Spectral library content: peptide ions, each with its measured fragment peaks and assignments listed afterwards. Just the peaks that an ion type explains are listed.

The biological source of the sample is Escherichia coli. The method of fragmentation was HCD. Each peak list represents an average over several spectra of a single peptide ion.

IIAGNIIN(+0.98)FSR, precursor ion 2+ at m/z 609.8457
86.0972=100 immonium L/I, 87.0561=4 immonium N, 101.0716=5 AG-CO internal, 120.0812=42 immonium F, 129.0661=4 AG internal,
157.1339=13 IA-CO internal, 175.1192=12 y1, 185.1288=8 IA internal, 199.1808=33 a2, 227.1756=12 b2,
242.1501=5 IAG internal, 409.2197=8 y3, 524.2440=3 y4, 637.3326=8 y5, 750.4143=3 y6,
864.4586=3 y7, 921.4819=10 y8, 992.5174=34 y9, 1105.6035=3 y10
How sure: 99%

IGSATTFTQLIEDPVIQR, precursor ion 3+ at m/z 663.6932
101.0716=9 immonium Q, 120.0813=18 immonium F, 175.1194=15 y1, 258.1455=14 b3, 303.1782=7 y2,
306.6959=12 y5^2, 416.2626=12 y3, 513.2680=9 b6-H2O, 515.3312=8 y4, 612.3840=100 y5,
727.4115=17 y6, 838.4377=12 y7-H2O, 856.4544=37 y7, 889.4456=9 b9-H2O, 907.4533=10 b9,
969.5394=19 y8, 1082.6230=7 y9
How sure: 99%

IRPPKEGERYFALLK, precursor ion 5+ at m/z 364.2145
129.1033=100 y1-H2O, 130.0874=64 y1-NH3, 136.0769=40 immonium Y, 147.1139=95 y1, 175.1202=29 b3-H2O^2,
187.1455=14 y3^2, 199.1817=26 LL-CO internal, 227.1768=11 LL internal, 242.1879=11 y2-H2O, 253.1679=48 b2-NH3,
254.1678=8 RP internal, 260.1987=64 y2, 270.1944=32 b2, 323.2097=10 PPK internal, 355.2071=31 b9^3,
361.2251=9 b6^2, 373.2834=22 y3, 409.5626=25 b10^3, 458.5857=17 b11^3, 479.3104=10 RPPK internal,
482.2634=12 b12^3, 532.3088=18 b9^2, 592.3953=11 b5, 613.8380=16 b10^2, 687.3758=27 b11^2,
722.8905=8 b12^2
How sure: 99%

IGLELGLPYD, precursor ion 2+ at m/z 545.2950
102.0553=6 immonium E, 116.0344=5 y1-H2O, 134.0448=22 y1, 136.0757=100 immonium Y, 143.1178=40 a2,
284.1966=20 b3, 297.1079=46 y2, 376.1494=6 y3-H2O, 394.1606=74 y3, 395.2277=10 b4-H2O,
555.3501=17 a6, 565.3340=13 b6-H2O, 583.3451=29 b6, 668.4359=7 a7, 678.4171=5 b7-H2O,
696.4287=10 b7
How sure: 95%